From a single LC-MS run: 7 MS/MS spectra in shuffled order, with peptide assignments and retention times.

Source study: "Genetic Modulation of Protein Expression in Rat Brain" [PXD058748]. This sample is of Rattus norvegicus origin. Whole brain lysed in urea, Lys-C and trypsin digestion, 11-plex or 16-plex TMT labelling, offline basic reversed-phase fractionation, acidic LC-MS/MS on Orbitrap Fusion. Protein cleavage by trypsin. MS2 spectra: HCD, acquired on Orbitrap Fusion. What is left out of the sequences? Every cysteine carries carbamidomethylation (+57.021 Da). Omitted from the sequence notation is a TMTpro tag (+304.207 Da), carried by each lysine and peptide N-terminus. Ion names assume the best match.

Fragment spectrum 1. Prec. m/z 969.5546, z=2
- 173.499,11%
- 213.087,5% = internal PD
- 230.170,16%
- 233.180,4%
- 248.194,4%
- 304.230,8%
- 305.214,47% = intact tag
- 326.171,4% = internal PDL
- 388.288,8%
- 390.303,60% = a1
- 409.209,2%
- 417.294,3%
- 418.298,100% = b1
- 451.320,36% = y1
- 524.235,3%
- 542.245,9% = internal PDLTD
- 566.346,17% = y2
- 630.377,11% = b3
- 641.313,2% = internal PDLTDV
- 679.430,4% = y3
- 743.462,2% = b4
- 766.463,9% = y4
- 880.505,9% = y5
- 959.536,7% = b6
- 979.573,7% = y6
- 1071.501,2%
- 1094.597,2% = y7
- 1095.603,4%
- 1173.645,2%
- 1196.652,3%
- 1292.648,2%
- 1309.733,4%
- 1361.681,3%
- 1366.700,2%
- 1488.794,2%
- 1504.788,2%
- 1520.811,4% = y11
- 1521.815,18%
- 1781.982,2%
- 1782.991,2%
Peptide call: IPDLTDVNSIDK, 0.99
Recorded at 85.8 min

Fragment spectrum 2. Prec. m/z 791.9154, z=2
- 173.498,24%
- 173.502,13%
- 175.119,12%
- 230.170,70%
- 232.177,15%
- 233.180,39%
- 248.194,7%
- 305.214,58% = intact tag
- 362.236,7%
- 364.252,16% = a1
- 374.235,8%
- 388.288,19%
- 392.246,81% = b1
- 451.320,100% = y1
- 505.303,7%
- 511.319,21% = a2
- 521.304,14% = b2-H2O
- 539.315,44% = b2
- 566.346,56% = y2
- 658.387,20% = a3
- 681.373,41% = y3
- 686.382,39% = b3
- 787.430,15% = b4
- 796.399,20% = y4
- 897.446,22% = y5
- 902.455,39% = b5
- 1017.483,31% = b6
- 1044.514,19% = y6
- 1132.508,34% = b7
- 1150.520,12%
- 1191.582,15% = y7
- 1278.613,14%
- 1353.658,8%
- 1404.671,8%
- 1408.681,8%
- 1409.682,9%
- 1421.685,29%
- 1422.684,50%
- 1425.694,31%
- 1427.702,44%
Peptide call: SFFTDDDK, 0.99
Recorded at 58.1 min

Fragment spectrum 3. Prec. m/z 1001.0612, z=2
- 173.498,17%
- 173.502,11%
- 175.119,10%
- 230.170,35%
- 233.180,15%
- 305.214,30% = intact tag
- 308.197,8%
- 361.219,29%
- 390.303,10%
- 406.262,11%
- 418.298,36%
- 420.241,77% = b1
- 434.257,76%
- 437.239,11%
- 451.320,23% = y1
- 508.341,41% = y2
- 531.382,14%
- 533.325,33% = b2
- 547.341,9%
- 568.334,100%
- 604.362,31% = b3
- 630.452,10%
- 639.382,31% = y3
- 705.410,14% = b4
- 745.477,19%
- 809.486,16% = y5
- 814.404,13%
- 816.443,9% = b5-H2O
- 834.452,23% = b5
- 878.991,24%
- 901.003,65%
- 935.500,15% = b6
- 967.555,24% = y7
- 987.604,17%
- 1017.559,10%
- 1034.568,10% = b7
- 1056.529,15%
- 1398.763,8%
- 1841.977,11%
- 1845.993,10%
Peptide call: DIATETVGTGIMGK, 0.99
Recorded at 72.2 min

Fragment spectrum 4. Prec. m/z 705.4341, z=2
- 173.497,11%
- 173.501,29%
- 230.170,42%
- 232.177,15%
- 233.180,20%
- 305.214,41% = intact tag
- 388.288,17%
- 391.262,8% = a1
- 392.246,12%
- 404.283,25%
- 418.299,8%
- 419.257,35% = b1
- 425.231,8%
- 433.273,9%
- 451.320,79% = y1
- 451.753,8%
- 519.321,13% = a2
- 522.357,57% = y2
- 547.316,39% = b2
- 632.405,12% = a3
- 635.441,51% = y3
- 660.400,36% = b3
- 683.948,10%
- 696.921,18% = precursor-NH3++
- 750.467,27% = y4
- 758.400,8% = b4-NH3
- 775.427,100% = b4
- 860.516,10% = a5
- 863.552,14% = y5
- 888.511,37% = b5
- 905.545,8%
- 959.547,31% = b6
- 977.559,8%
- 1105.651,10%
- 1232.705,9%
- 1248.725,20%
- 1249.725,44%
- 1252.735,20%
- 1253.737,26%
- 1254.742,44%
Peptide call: NQLDIAK, 0.99
Recorded at 45.2 min

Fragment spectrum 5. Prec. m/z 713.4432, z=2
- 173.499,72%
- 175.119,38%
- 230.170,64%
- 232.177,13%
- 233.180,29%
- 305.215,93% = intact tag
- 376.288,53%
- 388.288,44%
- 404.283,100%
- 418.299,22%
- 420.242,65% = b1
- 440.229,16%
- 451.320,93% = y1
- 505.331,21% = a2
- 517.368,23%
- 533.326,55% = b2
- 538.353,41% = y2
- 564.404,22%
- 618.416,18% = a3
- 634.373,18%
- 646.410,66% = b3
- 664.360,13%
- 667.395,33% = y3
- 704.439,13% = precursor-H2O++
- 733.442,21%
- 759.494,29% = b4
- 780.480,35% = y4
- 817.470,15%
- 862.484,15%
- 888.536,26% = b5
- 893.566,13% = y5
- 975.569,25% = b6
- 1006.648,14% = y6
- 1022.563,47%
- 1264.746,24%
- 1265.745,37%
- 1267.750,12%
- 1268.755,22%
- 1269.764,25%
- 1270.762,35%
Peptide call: DLILESK, 0.99
Recorded at 63.8 min

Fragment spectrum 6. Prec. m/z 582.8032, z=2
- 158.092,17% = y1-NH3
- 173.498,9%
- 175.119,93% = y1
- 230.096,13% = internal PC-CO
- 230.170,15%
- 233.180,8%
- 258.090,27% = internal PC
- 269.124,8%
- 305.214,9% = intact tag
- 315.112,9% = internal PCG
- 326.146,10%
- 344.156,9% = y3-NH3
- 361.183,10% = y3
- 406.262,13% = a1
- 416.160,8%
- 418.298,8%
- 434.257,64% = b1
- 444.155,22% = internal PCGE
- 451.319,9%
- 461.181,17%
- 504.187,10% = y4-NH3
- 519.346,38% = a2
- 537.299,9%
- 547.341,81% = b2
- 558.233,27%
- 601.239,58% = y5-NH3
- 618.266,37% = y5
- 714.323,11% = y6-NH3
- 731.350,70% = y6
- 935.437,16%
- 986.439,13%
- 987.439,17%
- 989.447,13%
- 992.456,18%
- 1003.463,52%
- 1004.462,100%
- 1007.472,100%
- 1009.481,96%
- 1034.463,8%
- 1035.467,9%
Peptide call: ELPCGER, 0.98
Recorded at 21.9 min

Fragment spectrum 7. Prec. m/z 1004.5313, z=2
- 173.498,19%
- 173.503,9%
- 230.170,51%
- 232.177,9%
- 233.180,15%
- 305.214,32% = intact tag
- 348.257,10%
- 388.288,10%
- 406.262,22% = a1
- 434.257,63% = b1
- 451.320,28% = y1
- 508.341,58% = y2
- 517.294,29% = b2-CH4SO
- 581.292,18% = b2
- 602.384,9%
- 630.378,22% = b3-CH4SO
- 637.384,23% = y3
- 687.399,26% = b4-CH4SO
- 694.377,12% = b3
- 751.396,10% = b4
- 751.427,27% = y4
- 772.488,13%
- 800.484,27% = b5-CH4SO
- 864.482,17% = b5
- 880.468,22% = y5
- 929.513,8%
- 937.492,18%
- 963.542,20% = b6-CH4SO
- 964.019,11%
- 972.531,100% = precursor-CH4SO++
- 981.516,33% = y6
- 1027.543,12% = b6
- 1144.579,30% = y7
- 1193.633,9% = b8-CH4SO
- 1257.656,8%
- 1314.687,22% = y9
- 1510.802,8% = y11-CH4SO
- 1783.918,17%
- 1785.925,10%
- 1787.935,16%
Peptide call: EM[Oxidation]LGLYTENEGK, 0.99
Recorded at 54.6 min